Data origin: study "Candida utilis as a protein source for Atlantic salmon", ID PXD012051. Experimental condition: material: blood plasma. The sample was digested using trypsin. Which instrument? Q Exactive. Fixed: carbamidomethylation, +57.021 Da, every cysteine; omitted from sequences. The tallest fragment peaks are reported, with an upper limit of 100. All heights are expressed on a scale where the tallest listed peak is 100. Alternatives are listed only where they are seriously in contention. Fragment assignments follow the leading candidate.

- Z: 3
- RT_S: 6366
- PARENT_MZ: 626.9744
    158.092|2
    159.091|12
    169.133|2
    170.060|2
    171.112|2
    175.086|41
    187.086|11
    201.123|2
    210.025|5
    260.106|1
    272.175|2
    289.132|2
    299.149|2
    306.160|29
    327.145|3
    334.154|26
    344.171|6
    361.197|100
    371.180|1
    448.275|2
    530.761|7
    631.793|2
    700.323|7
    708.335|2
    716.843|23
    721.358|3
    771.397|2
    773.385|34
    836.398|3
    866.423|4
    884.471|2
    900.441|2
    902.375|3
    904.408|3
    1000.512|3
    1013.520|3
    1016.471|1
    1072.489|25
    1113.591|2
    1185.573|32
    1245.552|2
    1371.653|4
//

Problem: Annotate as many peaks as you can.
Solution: 361.197 y2+ +WR | 904.408 y7+ | 530.761 y8++ +R | 631.793 y10++ +SD | 716.843 y12++ +GL | 773.385 y13++ +I | 866.423 y14++ +W | 334.154 b2+ +FW | 158.092 y1-NH3+ | 344.171 y2-NH3+ | 1245.552 y10-NH3+ | 708.335 y12-NH3++ | 306.160 a2+ | 171.112 int(IG) | 201.123 int(LS) | 159.091 Imm-W

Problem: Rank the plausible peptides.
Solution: FWIGLSDRELEGDWR
Reliability: 99%

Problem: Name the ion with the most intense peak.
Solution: It is y2+ at m/z 361.197: the last 2 residues (WR), charge 1+.

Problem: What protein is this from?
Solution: C type lectin receptor B isoform X1 (LOC100136447, A0ABM3ERE1), residues 176 to 190; number of other genes with the same peptide: 1.